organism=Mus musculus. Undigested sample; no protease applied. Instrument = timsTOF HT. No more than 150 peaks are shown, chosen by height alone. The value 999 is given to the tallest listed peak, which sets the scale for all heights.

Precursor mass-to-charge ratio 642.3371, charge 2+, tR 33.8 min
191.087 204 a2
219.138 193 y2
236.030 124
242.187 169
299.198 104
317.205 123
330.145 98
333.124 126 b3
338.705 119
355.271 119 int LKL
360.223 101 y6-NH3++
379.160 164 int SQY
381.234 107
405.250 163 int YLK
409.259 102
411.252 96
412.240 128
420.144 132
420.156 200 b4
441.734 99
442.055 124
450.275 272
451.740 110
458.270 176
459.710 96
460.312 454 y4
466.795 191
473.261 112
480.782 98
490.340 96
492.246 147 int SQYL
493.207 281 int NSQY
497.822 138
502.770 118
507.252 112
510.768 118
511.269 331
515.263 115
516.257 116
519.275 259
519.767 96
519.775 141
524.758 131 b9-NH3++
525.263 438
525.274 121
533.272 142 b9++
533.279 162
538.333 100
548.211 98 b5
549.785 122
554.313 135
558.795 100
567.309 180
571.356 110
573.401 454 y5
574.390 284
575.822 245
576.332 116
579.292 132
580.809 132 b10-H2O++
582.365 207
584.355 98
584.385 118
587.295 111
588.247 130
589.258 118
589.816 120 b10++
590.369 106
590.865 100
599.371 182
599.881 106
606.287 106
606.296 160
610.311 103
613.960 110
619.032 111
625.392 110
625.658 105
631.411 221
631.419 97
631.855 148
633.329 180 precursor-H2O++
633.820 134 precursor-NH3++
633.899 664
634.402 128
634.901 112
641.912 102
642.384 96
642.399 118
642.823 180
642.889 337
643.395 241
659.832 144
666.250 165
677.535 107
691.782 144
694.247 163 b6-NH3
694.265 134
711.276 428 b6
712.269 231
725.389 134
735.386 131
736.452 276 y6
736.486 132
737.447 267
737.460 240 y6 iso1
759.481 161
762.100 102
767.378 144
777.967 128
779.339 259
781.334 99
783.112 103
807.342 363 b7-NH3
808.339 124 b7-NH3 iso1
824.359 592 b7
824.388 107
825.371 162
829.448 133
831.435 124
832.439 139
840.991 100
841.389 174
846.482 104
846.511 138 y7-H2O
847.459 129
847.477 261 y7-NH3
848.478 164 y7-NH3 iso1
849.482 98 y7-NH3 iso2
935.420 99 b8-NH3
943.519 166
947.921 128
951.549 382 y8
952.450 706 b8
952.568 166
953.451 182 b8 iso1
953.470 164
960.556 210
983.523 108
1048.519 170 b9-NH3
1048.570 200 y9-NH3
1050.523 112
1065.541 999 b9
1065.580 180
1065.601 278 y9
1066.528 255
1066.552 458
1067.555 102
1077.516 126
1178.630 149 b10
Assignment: SMNSQYLKLLS, 99%
Modifications: none | Share of listed intensity explained: 36% | Protein match: Lysosomal protective protein (Ctsa, P16675) | Protein positions: 370-380 | Organism: Mus musculus | Residues whose order the peaks leave open: S1-M2